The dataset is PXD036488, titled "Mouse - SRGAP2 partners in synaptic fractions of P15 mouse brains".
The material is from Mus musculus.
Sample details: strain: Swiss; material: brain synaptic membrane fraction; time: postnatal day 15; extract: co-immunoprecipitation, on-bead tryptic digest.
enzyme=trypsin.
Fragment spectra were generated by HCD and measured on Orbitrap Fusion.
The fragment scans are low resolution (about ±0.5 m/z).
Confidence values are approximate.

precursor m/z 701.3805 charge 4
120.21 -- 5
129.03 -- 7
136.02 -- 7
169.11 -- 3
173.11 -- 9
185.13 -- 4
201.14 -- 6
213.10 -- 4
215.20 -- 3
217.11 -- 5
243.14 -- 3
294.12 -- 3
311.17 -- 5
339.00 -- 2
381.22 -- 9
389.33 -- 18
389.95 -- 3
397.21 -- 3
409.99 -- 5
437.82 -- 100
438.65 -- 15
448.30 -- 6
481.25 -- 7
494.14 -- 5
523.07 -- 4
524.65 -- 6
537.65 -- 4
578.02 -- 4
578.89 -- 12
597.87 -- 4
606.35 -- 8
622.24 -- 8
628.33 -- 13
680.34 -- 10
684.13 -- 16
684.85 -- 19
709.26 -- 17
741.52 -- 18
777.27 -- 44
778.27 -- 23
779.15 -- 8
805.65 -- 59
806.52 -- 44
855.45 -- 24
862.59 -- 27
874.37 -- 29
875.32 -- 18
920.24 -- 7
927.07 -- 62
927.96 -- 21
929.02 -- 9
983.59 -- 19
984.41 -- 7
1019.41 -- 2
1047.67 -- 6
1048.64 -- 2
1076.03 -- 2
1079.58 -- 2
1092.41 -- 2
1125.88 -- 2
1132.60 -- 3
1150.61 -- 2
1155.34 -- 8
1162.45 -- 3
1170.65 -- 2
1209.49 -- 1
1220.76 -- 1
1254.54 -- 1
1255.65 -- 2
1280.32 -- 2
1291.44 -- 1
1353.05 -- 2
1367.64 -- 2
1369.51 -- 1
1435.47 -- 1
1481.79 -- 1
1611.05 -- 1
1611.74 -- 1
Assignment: SEVTELRRVLQGLEIELQSQLSM[+15.9949]K 0.99
Modifications: oxidation on M23
Elemental formula: C119H208N34O41S
Calculated monoisotopic mass: 2801.4957 Da
Explained intensity: 35%
Residues whose order the peaks leave open: S1-E2, V3-G12, M23-K24
Explained peaks: 129.03 -> y1-H2O+ | 217.11 -> b2+ | 294.12 -> y2+ | 381.22 -> y3+ | 389.33 -> a4+ | 494.14 -> y4+ | 622.24 -> y5+ | 684.85 -> b12++ | 709.26 -> y6+ | 741.52 -> b13++ | 805.65 -> b14++ | 862.59 -> b15++ | 927.07 -> b16++ | 983.59 -> b17++ | 1047.67 -> b18++ | 1079.58 -> y9+ | 1155.34 -> b20++ | 1481.79 -> b13+